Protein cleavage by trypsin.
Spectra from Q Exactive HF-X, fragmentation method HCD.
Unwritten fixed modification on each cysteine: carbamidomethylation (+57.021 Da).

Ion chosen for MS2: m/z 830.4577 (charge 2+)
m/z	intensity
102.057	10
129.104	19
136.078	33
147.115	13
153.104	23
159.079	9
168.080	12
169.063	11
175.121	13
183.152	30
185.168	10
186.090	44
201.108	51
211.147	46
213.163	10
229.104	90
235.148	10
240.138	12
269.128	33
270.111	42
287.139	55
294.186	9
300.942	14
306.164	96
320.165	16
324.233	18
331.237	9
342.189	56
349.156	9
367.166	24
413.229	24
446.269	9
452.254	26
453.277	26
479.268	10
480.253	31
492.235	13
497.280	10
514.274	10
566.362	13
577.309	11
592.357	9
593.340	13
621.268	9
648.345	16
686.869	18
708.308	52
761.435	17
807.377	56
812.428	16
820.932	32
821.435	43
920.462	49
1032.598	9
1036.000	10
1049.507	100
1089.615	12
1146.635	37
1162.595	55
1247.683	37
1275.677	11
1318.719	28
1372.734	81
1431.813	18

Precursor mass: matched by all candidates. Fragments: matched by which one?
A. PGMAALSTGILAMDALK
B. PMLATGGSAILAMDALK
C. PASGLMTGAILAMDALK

Option B, PMLATGGSAILAMDALK. How many b and y ions does each candidate match? 6 for A, 15 for B and 6 for C.

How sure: 0.99
Ions assigned:
* 147.115 = y(1)
* 331.237 = y(3)
* 446.269 = y(4)
* 577.309 = y(5)
* 648.345 = y(6)
* 761.435 = y(7)
* 1032.598 = y(10)
* 1089.615 = y(11)
* 1146.635 = y(12)
* 1247.683 = y(13)
* 1318.719 = y(14)
* 1431.813 = y(15)
* 229.104 = b(2)
* 342.189 = b(3)
* 413.229 = b(4)
* 514.274 = b(5)
* 129.104 = y(1)-H2O
* 201.108 = a(2)
* 287.139 = int. ATGG